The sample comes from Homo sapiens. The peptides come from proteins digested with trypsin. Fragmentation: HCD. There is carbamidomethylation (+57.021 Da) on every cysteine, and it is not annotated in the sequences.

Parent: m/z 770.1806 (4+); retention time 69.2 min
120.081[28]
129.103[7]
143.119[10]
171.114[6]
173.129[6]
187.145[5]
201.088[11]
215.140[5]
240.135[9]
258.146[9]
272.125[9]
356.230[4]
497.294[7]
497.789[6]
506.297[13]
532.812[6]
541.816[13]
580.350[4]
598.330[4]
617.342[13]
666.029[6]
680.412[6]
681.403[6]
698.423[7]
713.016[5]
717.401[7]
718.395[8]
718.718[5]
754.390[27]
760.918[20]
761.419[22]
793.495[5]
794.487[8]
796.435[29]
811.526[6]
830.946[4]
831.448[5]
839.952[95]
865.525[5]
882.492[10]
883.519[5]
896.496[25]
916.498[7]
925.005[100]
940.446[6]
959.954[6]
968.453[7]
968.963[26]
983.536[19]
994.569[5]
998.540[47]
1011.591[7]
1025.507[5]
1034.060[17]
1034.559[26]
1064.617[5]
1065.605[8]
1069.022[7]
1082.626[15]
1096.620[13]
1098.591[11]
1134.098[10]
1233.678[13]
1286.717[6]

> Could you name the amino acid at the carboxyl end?
Arginine, R.

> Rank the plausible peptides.
QKVQLTIAEAFGISASSLHLTKPTFFSR
Confidence: secure

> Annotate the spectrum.
y17++ = 925.01 | y15++ = 839.95 | y18++ = 998.54 | y14++ = 796.44 | immonium F = 120.08 | y6 = 754.39 | y19++ iso1 = 1034.56 | y16++ = 896.50 | y13++ iso1 = 761.42 | y13++ = 760.92 | y8 = 983.54 | y19++ = 1034.06 | b10 = 1082.63 | b9++ = 506.30 | y10++ = 617.34 | y9 = 1096.62 | y10 = 1233.68 | b10++ = 541.82 | internal AE = 201.09 | internal GI-CO = 143.12 | y7 = 882.49 | y21++ = 1134.10 | internal AEA = 272.13 | b2-NH3 = 240.14 | internal GIS = 258.15 | b10-NH3 = 1065.61 | b7-NH3 = 794.49 | y17-NH3++ = 916.50 | b6 = 698.42 | b9 = 1011.59 | b9-H2O++ = 497.29 | y12++ = 717.40 | y18+++ = 666.03 | b6-H2O = 680.41 | b9-NH3++ = 497.79 | b10-H2O++ = 532.81 | internal GI = 171.11 | b12 = 1286.72 | y15-H2O++ iso1 = 831.45 | b9-NH3 = 994.57 | internal LT-CO = 187.15 | b8-NH3 = 865.53 | b10-H2O = 1064.62 | b7-H2O = 793.50 | internal LT = 215.14 | b5-NH3 = 580.35 | b3 = 356.23 | y15-H2O++ = 830.95

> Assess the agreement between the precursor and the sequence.
The error is +7.3 ppm relative to the theoretical m/z of 770.1750.

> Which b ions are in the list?
b3, b6, b9, b10 and b12.

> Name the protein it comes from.
2-oxoglutarate and iron-dependent oxygenase domain-containing protein 3 (OGFOD3, Q6PK18), residues 186 to 213.